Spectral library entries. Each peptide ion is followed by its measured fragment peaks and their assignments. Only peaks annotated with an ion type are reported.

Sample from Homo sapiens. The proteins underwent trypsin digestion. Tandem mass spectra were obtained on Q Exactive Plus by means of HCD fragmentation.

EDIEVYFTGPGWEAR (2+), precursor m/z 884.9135
102.0552 128 a1
120.0808 202 F immonium
136.0756 291 Y immonium
175.1192 225 y1
201.1234 196 int DI-CO
215.1387 90 int IE-CO
227.0665 116 b2-H2O
229.1179 200 int DI
243.1339 283 int IE
245.0766 427 b2
246.1562 211 y2
313.1523 89 int TGPG
340.1506 248 b3-H2O
342.2019 88 int IEV
358.1622 336 b3
469.1903 151 b4-H2O
487.2039 286 b4
558.2742 87 a5
586.2693 104 b5
715.3516 313 y6
772.3732 580 y7
873.4213 609 y8
1020.4886 666 y9
1183.5526 999 y10
1282.6235 289 y11
1411.6641 126 y12
Est. probability: 0.99

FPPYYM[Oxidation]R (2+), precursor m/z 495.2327
112.0872 31 R-NH3 immonium
120.0810 660 F immonium
136.0758 135 Y immonium
158.0920 31 y1-NH3
175.1191 131 y1
217.1337 340 a2
233.1276 56 int PY-CO
245.1285 97 b2
261.1243 49 int PY
341.1725 72 y5-CH4SO++
373.1709 130 y5++
389.6977 158 y6-CH4SO++
421.2205 39 y3-CH4SO
421.6969 164 y6++
485.2148 37 y3
584.2825 83 y4-CH4SO
648.2828 60 y4
681.3353 999 y5-CH4SO
745.3328 389 y5
778.3878 44 y6-CH4SO
Est. probability: 0.99

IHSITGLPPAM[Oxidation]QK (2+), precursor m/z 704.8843
101.0714 121 Q immonium
110.0715 644 H immonium
129.1024 625 y1-H2O
130.0862 164 y1-NH3
147.1127 231 y1
223.1544 202 a2
251.1496 999 b2
258.1436 109 y2-NH3
320.1711 223 b3-H2O
338.1818 282 b3
590.3002 123 y5
609.3325 94 b6
623.3497 492 y6-CH4SO
687.3495 784 y6
722.4156 125 b7
894.4996 146 y9-CH4SO
958.5028 135 y9
1158.6198 194 y11
Est. probability: 0.99

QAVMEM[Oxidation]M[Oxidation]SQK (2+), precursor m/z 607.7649
104.0536 305 M immonium
129.1026 968 y1-H2O
130.0866 332 y1-NH3
147.1126 288 y1
172.1077 733 a2
182.0922 999 b2-H2O
200.1036 460 b2
281.1613 348 b3-H2O
282.1453 463 b3-NH3
299.1706 388 b3
592.2739 323 y5-CH4SO
656.2737 369 y5
721.3202 773 y6-CH4SO
785.3184 352 y6
852.3605 817 y7-CH4SO
916.3523 534 y7
951.4235 371 y8-CH4SO
Est. probability: 0.99